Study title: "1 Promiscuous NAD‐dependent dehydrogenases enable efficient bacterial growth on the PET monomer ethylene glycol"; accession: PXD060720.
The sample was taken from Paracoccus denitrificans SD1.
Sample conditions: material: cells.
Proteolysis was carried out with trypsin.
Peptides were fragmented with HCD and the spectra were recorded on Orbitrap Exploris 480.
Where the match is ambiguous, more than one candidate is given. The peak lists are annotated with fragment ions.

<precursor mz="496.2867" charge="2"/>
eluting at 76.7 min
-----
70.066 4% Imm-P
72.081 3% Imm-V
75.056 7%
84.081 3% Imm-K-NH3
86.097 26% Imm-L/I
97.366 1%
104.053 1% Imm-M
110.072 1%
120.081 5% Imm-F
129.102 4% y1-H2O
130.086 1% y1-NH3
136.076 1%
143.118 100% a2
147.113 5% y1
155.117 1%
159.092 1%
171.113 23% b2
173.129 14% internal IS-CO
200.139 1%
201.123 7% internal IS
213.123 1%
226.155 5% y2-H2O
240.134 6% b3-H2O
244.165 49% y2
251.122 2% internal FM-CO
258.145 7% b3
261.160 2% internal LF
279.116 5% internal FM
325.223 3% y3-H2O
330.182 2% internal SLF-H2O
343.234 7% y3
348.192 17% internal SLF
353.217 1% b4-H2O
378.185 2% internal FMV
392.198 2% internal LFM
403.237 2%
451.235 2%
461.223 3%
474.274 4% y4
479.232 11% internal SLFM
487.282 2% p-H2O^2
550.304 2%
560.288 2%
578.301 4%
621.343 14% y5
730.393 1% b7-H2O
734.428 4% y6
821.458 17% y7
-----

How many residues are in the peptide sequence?
The peptide is 9 residues long.

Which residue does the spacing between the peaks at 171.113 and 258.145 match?
Spacing 87.032 -> serine (S), residue mass 87.032.

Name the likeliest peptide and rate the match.
GISLFMVPK [confident]